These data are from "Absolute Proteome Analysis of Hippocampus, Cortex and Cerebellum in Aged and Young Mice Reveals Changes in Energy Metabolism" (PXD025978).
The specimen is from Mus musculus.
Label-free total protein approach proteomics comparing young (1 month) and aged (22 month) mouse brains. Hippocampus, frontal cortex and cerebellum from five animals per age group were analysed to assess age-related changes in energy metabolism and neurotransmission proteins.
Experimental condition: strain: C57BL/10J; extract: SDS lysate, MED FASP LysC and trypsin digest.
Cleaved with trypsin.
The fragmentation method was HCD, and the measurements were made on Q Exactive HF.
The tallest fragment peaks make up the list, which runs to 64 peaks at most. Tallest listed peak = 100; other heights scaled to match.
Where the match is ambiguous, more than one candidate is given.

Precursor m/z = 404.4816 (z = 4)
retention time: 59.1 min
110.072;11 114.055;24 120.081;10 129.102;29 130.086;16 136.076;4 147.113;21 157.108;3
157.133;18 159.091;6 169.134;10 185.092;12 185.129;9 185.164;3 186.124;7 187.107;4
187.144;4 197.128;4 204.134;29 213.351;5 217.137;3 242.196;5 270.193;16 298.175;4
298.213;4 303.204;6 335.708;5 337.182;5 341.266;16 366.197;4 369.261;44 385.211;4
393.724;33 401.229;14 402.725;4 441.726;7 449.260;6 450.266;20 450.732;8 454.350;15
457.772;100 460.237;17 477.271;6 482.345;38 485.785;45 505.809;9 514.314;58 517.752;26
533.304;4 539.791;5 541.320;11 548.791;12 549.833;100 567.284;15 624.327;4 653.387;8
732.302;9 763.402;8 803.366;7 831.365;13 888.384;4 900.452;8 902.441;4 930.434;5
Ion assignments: 147.113 = y1+ | 204.134 = y2+ | 303.204 = y3+ | 402.725 = y7++ | 460.237 = y8++ | 517.752 = y9++ | 567.284 = y10++ | 337.182 = y12++++ | 270.193 = b2+ | 369.261 = b3+ | 482.345 = b4+ | 129.102 = y1-H2O+ | 130.086 = y1-NH3+ | 186.124 = y2-H2O+ | 187.107 = y2-NH3+ | 902.441 = y8-NH3+ | 242.196 = a2+ | 341.266 = a3+ | 454.350 = a4+
Best hit: RIVLVDDRECLVGK
Chance of being right: 99%
Mods: none | Bond coverage: 9 of 13 | Precursor neutral mass: 1613.897 Da | Residues the ladder does not order: R1-I2, R8-L11